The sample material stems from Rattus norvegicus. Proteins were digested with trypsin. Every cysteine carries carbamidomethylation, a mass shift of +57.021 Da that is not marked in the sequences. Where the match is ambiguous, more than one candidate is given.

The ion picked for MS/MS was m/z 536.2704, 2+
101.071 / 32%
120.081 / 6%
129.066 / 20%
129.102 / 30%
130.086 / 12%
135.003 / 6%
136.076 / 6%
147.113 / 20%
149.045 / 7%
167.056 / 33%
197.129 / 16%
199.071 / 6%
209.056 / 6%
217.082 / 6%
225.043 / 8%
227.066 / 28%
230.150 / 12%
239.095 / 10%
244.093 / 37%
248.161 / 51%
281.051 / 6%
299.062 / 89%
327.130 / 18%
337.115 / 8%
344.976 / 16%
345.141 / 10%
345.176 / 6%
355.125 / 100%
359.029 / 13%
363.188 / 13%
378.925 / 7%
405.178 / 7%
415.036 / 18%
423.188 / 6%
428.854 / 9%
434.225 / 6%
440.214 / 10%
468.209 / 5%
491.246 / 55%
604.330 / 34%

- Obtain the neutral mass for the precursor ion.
  The neutral mass is 1070.526 Da, from (m/z − 1.00728) × 2.

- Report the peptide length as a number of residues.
  It has 10 residues.

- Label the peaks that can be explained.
  immonium Q at 101.071; int. GA at 129.066; y1-H2O at 129.102; y1-NH3 at 130.086; y1 at 147.113; a2 at 199.071; b2-H2O at 209.056; int. DT at 217.082; b2 at 227.066; y2-H2O at 230.150; int. DQ at 244.093; y2 at 248.161; a3 at 327.130; b3-H2O at 337.115; int. GADT at 345.141; y3-H2O at 345.176; b3 at 355.125; y3 at 363.188; y4 at 434.225; a4 at 440.214; b4 at 468.209; y5 at 491.246; y6 at 604.330

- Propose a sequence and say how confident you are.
  [-17.0265]-QDQIIGADTK, 99%

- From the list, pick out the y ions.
  y1, y2, y3, y4, y5 and y6.

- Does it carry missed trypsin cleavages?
  No.